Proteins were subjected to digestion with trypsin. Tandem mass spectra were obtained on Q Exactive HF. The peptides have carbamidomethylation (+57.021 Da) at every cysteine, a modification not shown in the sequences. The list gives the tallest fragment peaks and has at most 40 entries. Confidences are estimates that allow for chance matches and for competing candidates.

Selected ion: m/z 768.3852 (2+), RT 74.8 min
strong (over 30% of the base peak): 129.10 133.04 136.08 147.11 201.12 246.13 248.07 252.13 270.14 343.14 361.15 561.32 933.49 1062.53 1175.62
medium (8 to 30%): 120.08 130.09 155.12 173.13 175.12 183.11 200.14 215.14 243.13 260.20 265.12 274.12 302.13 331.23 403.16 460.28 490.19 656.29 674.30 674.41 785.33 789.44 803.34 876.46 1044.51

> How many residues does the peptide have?
Its length is 14 residues.

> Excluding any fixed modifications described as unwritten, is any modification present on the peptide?
No, there is none to report.

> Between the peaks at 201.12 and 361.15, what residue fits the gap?
Gap of 160.03 observed, consistent with residue mass 160.03 for cysteine (C) with carbamidomethylation.

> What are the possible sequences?
ISCLEGSDITEAIK
ID confidence: near certain

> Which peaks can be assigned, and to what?
y1-H2O+ at 129.10; y1-NH3+ at 130.09; immonium C(cam) at 133.04; y1+ at 147.11; a2+ at 173.13; b2-H2O+ at 183.11; b2+ at 201.12; IT internal at 215.14; LE internal at 243.13; CL-CO internal at 246.13; SC internal at 248.07; y2+ at 260.20; CL internal at 274.12; TEA internal at 302.13; y3+ at 331.23; b3-H2O+ at 343.14; b3+ at 361.15; CLE internal at 403.16; y4+ at 460.28; SCLE internal at 490.19; y5+ at 561.32; y6+ at 674.41; y7+ at 789.44; y8+ at 876.46; y9+ at 933.49; y10-H2O+ at 1044.51; y10+ at 1062.53; y11+ at 1175.62

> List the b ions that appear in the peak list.
b2 and b3.